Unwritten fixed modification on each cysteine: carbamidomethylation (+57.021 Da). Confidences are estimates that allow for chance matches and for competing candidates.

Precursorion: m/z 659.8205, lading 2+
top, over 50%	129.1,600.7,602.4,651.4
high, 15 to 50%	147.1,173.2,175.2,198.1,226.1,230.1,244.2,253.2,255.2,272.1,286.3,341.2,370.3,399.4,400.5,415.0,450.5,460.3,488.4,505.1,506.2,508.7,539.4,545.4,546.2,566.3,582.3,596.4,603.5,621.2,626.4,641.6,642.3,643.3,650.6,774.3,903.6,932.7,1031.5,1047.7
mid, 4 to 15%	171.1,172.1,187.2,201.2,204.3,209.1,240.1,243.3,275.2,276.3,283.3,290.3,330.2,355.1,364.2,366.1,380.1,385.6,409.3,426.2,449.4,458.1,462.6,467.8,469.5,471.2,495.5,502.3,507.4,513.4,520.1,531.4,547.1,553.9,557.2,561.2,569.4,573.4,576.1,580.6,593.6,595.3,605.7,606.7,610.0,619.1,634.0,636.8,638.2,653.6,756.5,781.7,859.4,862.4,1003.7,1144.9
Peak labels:
ion	m/z
y1	175.2
a2	244.2
b2-NH3	255.2
b2	272.1
b3-NH3	370.3
a4	460.3
b4-NH3	471.2
b4	488.4
y5 or b5	545.4
y11 2+	602.4
y7-H2O or b7-H2O	756.5
y7 or b7	774.3
y9	932.7
b10	1031.5
y10	1047.7
Top hit: DRDTGNDVSAIR
ID confidence: 99%
Mods: none
Elemental formula: C51H87N19O22
Share of listed intensity explained: 23%
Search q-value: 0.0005
Source protein: Translation initiation factor IF-2 (infB, P57458)
Residues: 354-365
Neutral mass: 1317.626 Da
Stretches of unproven order: G5-A10

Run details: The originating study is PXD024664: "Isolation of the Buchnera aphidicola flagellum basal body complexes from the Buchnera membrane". The sample originates from Buchnera aphidicola str. APS (Acyrthosiphon pisum). The sample: strain: APS (symbiont of Acyrthosiphon pisum); material: Buchnera cells isolated from pea aphids; host: Acyrthosiphon pisum line LSR1, 4th instar. Cleavage enzyme: trypsin. Run on Orbitrap Fusion. Fragment masses are of low resolution, good to about 0.5 m/z.